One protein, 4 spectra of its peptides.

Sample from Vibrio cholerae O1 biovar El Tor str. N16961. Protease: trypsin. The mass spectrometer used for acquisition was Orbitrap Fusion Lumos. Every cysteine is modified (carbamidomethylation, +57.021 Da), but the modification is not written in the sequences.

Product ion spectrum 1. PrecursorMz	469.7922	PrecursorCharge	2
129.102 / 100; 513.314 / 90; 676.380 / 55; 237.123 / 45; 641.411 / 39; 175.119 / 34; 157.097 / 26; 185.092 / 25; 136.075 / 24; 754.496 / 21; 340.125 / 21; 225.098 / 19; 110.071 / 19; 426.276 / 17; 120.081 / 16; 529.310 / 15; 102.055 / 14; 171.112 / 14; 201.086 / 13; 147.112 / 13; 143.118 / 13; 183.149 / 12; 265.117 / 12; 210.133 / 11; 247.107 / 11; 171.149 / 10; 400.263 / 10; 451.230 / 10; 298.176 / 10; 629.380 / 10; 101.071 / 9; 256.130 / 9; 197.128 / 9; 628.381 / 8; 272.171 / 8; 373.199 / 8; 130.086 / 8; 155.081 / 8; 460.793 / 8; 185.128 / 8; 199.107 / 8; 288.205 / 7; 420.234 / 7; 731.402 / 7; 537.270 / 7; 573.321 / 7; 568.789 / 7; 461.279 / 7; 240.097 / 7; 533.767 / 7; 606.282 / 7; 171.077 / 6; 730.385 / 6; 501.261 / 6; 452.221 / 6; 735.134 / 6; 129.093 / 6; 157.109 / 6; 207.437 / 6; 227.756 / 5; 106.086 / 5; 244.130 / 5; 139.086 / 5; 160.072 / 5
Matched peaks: y1 at 175.119 | y4 at 513.314 | y5 at 641.411 | y6 at 754.496 | b2 at 185.092 | b3 at 298.176 | b4 at 426.276 | y1-H2O at 157.109 | a2 at 157.097 | prec-H2O++ at 460.793 | prec-NH3++ at 461.279 | imm(Q) at 101.071
Peptide: SPIKPLQR (95%)

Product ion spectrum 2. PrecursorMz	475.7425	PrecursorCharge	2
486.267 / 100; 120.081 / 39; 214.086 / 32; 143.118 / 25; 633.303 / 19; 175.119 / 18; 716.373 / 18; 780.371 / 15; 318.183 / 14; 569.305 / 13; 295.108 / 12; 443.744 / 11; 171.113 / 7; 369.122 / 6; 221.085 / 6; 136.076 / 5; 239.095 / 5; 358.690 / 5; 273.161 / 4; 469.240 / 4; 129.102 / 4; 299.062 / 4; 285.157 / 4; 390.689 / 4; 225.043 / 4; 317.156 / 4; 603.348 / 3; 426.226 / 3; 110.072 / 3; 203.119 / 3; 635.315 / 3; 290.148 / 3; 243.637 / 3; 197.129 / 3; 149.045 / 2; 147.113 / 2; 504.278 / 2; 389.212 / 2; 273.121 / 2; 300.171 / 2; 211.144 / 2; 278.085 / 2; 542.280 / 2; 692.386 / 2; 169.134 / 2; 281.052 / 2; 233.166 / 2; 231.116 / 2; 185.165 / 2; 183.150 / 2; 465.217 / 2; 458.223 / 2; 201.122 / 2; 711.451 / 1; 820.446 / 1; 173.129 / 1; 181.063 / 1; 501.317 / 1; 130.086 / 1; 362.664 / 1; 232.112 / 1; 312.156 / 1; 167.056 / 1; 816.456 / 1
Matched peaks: y1 at 175.119 | y2 at 290.148 | y3 at 389.212 | y4 at 486.267 | y4++ at 243.637 | y5 at 633.303 | y5++ at 317.156 | y6 at 780.371 | y6++ at 390.689 | b2 at 171.113 | b3 at 318.183 | b4 at 465.217 | y2-NH3 at 273.121 | y4-NH3 at 469.240 | y5-CH4SO at 569.305 | y5-CH4SO++ at 285.157 | y6-CH4SO at 716.373 | y6-CH4SO++ at 358.690 | b3-H2O at 300.171 | a2 at 143.118 | prec-CH4SO++ at 443.744 | int PV-CO at 169.134 | int PV at 197.129 | int PVD at 312.156 | imm(F) at 120.081
Peptide: GLFM(ox)PVDR (99%)

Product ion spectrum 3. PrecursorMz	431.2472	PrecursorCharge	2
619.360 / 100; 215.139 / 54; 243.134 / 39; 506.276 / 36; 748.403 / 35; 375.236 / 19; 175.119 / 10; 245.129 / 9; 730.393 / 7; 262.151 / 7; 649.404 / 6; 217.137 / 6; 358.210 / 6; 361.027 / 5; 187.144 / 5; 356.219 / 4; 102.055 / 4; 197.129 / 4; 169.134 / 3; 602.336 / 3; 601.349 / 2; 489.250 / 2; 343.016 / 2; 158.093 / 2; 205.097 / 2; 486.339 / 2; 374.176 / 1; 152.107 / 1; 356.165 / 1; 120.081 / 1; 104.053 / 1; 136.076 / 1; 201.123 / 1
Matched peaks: y1 at 175.119 | y2 at 262.151 | y3 at 375.236 | y4 at 506.276 | y5 at 619.360 | y6 at 748.403 | b2 at 243.134 | b3 at 356.219 | y1-NH3 at 158.093 | y3-NH3 at 358.210 | y4-NH3 at 489.250 | y5-H2O at 601.349 | y5-NH3 at 602.336 | y6-H2O at 730.393 | a2 at 215.139 | int LS at 201.123 | int ELM-H2O at 356.165 | int ELM at 374.176 | imm(E) at 102.055 | imm(M) at 104.053
Peptide: LELMLSR (99%)

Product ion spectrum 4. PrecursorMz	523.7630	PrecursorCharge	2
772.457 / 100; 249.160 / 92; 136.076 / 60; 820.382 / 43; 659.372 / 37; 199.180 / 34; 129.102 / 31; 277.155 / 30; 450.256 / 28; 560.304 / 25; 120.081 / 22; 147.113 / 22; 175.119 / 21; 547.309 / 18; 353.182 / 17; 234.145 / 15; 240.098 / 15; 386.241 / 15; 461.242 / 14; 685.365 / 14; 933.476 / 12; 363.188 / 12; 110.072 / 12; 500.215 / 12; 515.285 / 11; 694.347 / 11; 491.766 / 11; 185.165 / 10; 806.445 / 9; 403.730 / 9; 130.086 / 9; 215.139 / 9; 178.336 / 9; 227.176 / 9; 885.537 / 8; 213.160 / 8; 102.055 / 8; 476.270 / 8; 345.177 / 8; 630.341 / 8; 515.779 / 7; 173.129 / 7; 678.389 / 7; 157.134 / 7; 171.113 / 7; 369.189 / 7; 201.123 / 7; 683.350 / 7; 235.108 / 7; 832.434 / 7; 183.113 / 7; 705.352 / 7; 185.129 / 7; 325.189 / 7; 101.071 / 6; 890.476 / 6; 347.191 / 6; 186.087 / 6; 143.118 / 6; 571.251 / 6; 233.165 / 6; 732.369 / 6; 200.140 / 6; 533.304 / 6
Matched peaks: y1 at 147.113 | y2 at 234.145 | y3 at 363.188 | y4 at 476.270 | y5 at 547.309 | y6 at 694.347 | b2 at 240.098 | b3 at 353.182 | b4 at 500.215 | b5 at 571.251 | y1-H2O at 129.102 | y1-NH3 at 130.086 | y3-H2O at 345.177 | y6-CH4SO at 630.341 | a3 at 325.189 | prec-CH4SO++ at 491.766 | imm(Q) at 101.071 | imm(E) at 102.055
Peptide: (pyro)-QQLM(ox)AIESK (99%)

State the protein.
Phosphate transport regulator (VC_2441, Q9KPD1).

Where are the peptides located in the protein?
SPIKPLQR (15-22), GLFMPVDR (77-84), QQLMAIESK (183-191), LELMLSR (221-227).

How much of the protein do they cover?
The peptides include 32 of the 228 residues of the protein (14%).